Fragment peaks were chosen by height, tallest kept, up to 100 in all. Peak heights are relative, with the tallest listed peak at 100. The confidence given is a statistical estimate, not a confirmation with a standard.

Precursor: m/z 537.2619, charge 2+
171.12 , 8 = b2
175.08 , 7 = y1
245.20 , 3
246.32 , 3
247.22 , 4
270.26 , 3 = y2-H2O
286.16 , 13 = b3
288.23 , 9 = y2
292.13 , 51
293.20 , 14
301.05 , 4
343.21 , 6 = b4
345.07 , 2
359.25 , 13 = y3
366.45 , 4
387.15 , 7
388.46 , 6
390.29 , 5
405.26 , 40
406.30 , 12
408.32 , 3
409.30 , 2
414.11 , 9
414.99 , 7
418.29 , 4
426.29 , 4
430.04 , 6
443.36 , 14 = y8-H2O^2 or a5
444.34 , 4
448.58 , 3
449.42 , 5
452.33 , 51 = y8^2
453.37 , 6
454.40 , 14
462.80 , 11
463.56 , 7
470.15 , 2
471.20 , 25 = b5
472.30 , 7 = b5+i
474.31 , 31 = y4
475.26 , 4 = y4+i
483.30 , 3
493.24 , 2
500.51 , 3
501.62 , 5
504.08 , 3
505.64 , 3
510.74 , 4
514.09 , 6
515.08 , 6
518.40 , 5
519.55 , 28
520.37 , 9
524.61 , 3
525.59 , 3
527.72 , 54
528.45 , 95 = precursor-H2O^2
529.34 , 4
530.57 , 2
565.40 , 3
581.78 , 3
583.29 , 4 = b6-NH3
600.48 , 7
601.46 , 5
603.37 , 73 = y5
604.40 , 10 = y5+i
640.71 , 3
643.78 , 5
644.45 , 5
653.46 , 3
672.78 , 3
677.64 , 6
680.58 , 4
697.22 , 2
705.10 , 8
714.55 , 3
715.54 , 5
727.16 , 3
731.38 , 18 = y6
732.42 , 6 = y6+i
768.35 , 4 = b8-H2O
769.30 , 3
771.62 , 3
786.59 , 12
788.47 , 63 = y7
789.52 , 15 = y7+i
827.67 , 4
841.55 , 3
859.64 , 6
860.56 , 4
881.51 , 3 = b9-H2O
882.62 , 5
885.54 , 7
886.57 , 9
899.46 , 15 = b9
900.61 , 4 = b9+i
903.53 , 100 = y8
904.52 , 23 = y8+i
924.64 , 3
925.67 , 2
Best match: GIDGQEDALR
Confidence in the match: high, 99%
Elemental formula: C43H72N14O18
Monoisotopic mass: 1072.5149 Da
Precursor mass error: -5.3 ppm
Intensity explained: 55%
Bonds covered: 8 of 9
Organism: Bacillus subtilis
Precursor neutral mass: 1072.509 Da

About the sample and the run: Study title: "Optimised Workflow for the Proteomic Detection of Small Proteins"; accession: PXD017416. Sample source (organism): Bacillus subtilis subsp. subtilis str. 168. Recorded for this sample: strain: 168 trp+; material: cells (intracellular proteins); extract: Arg-C digest; method: LTQ Orbitrap Elite, CID. Method used for fragmentation: CID. Fragment m/z values are accurate only to about 0.5.